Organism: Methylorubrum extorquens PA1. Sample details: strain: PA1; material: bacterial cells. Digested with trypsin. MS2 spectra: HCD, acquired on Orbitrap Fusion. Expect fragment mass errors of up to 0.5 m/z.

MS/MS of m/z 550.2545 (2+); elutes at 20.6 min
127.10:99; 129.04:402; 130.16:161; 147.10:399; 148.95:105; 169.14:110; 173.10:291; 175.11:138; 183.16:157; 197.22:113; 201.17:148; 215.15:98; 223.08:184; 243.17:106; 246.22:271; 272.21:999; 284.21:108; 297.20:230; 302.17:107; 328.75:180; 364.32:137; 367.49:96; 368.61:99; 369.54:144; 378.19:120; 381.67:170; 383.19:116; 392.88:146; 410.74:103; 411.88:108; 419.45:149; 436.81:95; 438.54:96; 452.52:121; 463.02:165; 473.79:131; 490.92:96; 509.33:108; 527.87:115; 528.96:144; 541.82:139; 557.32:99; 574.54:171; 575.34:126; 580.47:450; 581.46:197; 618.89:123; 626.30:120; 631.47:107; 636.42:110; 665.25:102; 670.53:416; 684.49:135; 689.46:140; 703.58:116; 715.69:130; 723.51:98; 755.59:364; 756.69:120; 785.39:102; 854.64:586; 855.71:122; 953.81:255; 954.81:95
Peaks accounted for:
175.11 y1+ +R
272.21 y2+ +P
670.53 y6+
785.39 y7+ +D
201.17 b2+ +EA
626.30 b6+
183.16 b2-H2O+
297.20 b3-H2O+
509.33 b5-H2O+
173.10 a2+
Shortlist:
  EANDPVSDPR [secure]
Modifications: none
Explained intensity: 24%
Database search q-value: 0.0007
Stretches of unproven order: E1-A2, P5-V6, S7-D8